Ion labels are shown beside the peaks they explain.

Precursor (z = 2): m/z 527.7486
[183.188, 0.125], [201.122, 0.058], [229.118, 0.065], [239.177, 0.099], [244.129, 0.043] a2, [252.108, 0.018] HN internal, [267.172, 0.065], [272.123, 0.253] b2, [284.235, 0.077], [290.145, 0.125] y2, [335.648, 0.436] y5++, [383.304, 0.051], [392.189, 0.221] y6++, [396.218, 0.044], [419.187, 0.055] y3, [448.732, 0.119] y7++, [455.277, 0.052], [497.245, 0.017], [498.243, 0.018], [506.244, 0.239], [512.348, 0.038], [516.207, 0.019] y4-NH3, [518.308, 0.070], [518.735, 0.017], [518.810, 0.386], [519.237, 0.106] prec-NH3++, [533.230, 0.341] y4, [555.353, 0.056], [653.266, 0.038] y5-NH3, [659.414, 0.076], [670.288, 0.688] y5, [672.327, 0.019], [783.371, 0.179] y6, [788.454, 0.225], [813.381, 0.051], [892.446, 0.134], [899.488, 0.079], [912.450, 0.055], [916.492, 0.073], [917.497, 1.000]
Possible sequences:
* [Carbamyl]-DLLHNEDR	99%
Molecular formula: C42H67N15O17
Monoisotopic mass: 1053.4839 Da
Mass error: -1.2 ppm
Explained intensity: 45%
Protein match: Cleavage and polyadenylation specificity factor subunit 7 (CPSF7, Q8N684)
Organism: Homo sapiens
Order not shown by the fragments: D7-R8

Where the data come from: organism=Homo sapiens. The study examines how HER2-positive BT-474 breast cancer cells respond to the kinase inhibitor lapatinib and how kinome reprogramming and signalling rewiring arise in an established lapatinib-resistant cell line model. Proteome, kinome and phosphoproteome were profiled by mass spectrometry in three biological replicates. The digest was prepared with trypsin. Spectra were acquired by HCD fragmentation.